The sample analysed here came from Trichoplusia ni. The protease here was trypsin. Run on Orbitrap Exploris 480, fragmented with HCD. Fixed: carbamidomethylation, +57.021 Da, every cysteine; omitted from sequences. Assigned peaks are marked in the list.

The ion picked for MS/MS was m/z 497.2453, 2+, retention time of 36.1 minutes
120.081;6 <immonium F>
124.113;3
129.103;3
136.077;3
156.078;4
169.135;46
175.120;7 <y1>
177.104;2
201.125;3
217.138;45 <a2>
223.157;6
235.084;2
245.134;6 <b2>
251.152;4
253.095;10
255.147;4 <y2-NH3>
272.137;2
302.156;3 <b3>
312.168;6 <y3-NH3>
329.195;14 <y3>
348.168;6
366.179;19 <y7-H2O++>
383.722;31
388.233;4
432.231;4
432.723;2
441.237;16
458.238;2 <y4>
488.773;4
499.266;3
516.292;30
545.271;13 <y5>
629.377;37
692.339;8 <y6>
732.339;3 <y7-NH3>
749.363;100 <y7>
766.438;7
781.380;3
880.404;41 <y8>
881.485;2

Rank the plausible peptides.
IMGFSEGPR
Assignment confidence: 0.99

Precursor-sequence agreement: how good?
The expected m/z is 497.2448, making the error +1.1 ppm.

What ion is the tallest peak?
It is y7 at m/z 749.363: the last 7 residues (GFSEGPR), charge 1+.

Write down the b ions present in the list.
b2 and b3.